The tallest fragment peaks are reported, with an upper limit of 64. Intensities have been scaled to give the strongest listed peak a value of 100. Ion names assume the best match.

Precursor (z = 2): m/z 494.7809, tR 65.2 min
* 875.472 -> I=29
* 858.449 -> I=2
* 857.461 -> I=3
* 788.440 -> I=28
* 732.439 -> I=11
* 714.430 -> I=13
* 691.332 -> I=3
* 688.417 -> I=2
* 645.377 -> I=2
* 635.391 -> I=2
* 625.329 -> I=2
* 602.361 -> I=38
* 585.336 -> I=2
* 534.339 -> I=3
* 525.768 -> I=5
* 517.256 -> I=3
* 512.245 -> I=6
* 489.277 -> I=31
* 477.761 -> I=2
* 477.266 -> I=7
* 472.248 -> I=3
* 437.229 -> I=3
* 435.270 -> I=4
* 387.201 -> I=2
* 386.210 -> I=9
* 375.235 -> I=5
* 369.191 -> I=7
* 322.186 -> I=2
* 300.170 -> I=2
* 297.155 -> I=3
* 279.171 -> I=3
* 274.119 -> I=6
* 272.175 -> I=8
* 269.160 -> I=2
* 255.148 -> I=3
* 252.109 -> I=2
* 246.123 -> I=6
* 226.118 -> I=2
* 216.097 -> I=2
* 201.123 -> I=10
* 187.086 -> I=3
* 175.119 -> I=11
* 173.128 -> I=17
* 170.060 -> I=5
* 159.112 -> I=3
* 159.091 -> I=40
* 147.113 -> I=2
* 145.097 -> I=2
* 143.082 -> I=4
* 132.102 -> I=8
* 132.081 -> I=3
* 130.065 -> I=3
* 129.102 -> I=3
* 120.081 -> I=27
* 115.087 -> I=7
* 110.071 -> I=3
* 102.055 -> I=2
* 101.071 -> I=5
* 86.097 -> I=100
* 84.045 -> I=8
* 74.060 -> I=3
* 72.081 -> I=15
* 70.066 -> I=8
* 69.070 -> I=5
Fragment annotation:
- 175.119: y1 +R
- 375.235: y3 +SI
- 489.277: y4 +N
- 602.361: y5 +L
- 788.440: y6 +W
- 875.472: y7 +S
- 201.123: b2 +IS
- 387.201: b3 +W
- 472.248: y4-NH3
- 585.336: y5-NH3
- 386.210: y6-NH3++
- 857.461: y7-H2O
- 858.449: y7-NH3
- 369.191: b3-H2O
- 173.128: a2
- 246.123: int. SW-CO
- 272.175: int. WL-CO
- 274.119: int. SW
- 300.170: int. WL
- 86.097: L/I immonium
- 159.091: W immonium
Plausible peptides:
- ISWLNSIR	high, 99%
Modified residues: none
Elemental formula: C45H73N13O12
Calculated mass: 987.5502 Da
Explained intensity: 63%
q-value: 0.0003
Protein match: TonB-dependent receptor domain protein (PBR_1931, D8DWA3)
Protein positions: 260-267

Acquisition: Derived from Segatella baroniae B14. Sample conditions: strain: B14; material: cells; medium: M2-B. The enzyme used for digestion was trypsin. Recorded with HCD fragmentation (instrument: Q Exactive HF).